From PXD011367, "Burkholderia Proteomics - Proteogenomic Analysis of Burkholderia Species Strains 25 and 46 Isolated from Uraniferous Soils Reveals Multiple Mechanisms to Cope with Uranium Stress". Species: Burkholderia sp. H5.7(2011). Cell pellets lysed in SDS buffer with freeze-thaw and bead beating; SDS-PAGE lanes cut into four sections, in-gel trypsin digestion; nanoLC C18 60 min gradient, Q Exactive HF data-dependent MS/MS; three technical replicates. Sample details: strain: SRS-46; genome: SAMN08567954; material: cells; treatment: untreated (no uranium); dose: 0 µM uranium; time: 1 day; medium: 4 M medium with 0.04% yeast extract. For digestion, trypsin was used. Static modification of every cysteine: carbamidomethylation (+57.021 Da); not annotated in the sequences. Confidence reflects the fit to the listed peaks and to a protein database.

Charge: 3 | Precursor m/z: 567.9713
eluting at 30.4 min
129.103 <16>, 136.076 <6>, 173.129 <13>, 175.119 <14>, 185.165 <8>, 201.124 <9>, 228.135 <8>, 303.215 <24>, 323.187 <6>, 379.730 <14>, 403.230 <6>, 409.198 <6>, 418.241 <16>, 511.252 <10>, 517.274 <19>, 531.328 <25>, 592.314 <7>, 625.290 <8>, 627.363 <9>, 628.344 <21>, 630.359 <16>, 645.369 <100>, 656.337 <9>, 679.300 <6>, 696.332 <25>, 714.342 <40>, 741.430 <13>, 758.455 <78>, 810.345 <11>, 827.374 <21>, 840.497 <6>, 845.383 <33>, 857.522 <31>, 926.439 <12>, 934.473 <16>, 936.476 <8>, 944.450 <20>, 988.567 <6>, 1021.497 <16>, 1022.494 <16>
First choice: EGDKVNAMVINIDRK [99%]
Mods: none | Formula: C71H124N22O24S | Theoretical neutral mass: 1700.8880 Da | Intensity explained: 75% | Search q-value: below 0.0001 | Residues the ladder does not order: E1-A7, R14-K15
Ions assigned:
129.103  y1-H2O
228.135  int. IN
303.215  y2
323.187  y5²⁺
379.730  y6²⁺
418.241  y3
511.252  b5-H2O
531.328  y4
625.290  b6-H2O
627.363  y5-H2O
628.344  y5-NH3
645.369  y5
696.332  b7-H2O
714.342  b7
741.430  y6-NH3
758.455  y6
827.374  b8-H2O
840.497  y7-NH3
845.383  b8
857.522  y7
926.439  b9-H2O
944.450  b9
988.567  y8